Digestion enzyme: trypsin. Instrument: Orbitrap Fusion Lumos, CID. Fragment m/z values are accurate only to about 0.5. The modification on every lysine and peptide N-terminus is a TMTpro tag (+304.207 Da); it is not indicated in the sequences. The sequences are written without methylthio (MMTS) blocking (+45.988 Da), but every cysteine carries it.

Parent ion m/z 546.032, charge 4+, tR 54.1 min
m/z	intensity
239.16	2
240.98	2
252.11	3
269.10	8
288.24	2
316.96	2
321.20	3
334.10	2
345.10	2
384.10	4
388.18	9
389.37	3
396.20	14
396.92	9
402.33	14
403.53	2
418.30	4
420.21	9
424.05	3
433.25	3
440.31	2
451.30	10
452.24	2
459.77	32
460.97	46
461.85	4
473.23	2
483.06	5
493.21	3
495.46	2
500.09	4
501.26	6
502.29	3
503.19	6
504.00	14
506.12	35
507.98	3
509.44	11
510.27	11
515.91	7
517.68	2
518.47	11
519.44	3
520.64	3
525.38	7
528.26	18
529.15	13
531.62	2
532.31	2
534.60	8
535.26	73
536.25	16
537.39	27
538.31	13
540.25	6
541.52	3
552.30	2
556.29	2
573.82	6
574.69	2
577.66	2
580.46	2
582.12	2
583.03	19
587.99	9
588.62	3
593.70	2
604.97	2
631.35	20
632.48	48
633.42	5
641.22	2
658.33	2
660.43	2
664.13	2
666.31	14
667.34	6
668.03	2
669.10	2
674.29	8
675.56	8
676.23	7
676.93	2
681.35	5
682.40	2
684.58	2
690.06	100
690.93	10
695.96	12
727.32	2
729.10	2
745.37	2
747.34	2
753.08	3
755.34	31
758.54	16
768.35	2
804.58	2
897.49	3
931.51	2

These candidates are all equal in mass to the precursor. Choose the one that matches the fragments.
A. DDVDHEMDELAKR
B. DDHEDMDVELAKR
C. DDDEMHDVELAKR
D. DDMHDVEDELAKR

D = DDMHDVEDELAKR. The b and y ions that match come to 11 for A, 13 for B, 9 for C and 19 for D.

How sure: almost certain, 99%
Peak assignments: 396.20 y4(2+), 460.97 y5(2+), 518.47 y6(2+), 583.03 y7(2+), 632.48 y8(2+), 690.06 y9(2+), 758.54 y10(2+), 506.12 y10(3+), 587.99 y12(3+), 420.21 b1, 535.26 b2, 666.31 b3, 402.33 b4(2+), 459.77 b5(2+), 631.35 b8(2+), 695.96 b9(2+), 509.44 b6(2+) or y6-18(2+), 536.25 b2 isotope, 667.34 b3 isotope